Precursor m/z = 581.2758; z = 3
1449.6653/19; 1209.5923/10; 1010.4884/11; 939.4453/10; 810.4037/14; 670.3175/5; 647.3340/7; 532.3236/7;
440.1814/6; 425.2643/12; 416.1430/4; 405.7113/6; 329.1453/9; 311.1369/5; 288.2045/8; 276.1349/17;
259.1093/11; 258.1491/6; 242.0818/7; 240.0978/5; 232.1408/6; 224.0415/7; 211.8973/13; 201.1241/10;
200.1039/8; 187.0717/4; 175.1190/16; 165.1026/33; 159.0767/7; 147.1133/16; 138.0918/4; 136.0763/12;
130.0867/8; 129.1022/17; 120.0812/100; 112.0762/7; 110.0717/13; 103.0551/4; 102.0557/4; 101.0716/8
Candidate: FQQEAQAEYDQTRK
Match confidence: confident, 99%
Lower-ranked matches: none close
Molecular formula: C74H112N22O27 | Calculated mass: 1740.8067 Da | Error: -0.7 ppm | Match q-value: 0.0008 | Order not shown by the fragments: F1-Q2, Q3-E4, A5-Q6, Y9-D10, Q11-R13
Assignments:
101.0716	imm. Q
102.0557	imm. E
120.0812	imm. F
129.1022	y1-H2O
130.0867	y1-NH3
136.0763	imm. Y
147.1133	y1
200.1039	int AQ
258.1491	y4-NH3++
259.1093	b2-NH3
276.1349	b2
311.1369	int QEA-H2O
329.1453	int QEA
405.7113	y6++
532.3236	y4
810.4037	y6
939.4453	y7
1010.4884	y8
1209.5923	y10
1449.6653	y12-NH3

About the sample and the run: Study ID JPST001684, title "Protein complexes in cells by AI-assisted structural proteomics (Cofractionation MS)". The sample was prepared from Bacillus subtilis subsp. subtilis str. 168. Recorded for this sample: strain: 168. Digestion of the proteins employed trypsin. The measurements were made on Q Exactive.